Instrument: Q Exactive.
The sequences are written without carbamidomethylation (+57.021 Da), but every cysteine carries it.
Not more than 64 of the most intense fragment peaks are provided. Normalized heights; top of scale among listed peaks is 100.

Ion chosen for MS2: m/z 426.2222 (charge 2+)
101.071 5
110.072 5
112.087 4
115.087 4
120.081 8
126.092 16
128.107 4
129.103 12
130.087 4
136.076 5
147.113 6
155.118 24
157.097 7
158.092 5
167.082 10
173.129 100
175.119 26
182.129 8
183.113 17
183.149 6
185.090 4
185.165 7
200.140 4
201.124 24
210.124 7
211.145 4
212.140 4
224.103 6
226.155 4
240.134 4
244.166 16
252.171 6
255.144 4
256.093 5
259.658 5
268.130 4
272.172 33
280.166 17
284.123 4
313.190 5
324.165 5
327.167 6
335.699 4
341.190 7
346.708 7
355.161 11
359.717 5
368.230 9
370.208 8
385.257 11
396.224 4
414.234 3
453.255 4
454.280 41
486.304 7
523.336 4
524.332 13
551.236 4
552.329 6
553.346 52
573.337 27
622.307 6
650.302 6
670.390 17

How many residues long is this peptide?
The peptide is 7 residues long.

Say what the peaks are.
175.119: y1+, 272.172: y2+, 385.257: y3+, 201.124: b2+, 158.092: y1-NH3+, 255.144: y2-NH3+, 368.230: y3-NH3+, 454.280: y4-H3PO4+, 553.346: y5-H3PO4+, 183.113: b2-H2O+, 173.129: a2+, 183.149: int. LP-CO, 211.145: int. LP, 112.087: Imm-R-NH3

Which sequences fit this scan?
  LSVS[Phospho]LPR, 99%

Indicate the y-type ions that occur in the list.
y1, y2 and y3.

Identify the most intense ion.
At m/z 173.129: a2+, corresponding to the first 2 residues (LS), charge 1+, minus CO.

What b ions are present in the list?
b2.

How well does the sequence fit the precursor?
Expected m/z 426.2230; deviation -1.8 ppm.